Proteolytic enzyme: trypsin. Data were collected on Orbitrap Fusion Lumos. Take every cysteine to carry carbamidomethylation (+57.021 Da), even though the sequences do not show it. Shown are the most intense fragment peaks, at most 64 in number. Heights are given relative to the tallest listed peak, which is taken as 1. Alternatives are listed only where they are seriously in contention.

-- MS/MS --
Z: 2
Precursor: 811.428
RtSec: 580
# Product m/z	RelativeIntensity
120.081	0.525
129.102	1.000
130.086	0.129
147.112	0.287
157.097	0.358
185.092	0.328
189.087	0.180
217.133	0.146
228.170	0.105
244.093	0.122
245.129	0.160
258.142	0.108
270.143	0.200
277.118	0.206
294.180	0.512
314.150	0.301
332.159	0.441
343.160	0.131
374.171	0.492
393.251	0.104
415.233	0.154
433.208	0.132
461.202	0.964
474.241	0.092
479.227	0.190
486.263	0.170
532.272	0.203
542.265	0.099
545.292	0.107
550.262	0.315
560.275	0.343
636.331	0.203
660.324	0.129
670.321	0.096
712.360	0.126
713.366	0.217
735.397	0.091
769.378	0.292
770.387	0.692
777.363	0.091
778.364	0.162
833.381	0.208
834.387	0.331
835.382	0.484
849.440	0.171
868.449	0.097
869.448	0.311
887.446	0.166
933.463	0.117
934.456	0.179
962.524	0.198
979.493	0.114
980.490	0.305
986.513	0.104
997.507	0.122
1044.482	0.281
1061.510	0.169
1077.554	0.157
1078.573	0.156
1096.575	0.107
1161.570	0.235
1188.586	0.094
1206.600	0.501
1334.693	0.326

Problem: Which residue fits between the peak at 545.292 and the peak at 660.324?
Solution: The spacing of 115.032 matches aspartate (D), whose residue mass is 115.027.

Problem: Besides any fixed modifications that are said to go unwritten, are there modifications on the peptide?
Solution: Nope.

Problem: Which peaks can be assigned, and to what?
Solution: imm(F) 120.081, y1-H2O 129.102, y1-NH3 130.086, y1 147.112, b2 189.087, b3-H2O 270.143, y2 294.180, int DLN 343.160, y3 393.251, b10-NH3^2+ 542.265, b5 545.292, y5 636.331, b6 660.324, y6 735.397, y7 849.440, b8 887.446, y8 962.524, b9 986.513, y9 1077.554, y10-H2O 1188.586, y10 1206.600, y11 1334.693

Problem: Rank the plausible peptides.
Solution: TSVKEDLNVNEVFK
P(correct): 99%
Other contenders: n/a

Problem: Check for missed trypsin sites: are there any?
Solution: Missed cleavages: 1; C-terminal to K4.

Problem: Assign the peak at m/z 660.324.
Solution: Assignment for m/z 660.324: b6, i.e. the first 6 residues (TSVKED), charge 1+.

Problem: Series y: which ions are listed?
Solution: y1, y2, y3, y5, y6, y7, y8, y9, y10 and y11.

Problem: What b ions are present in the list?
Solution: b2, b5, b6, b8 and b9.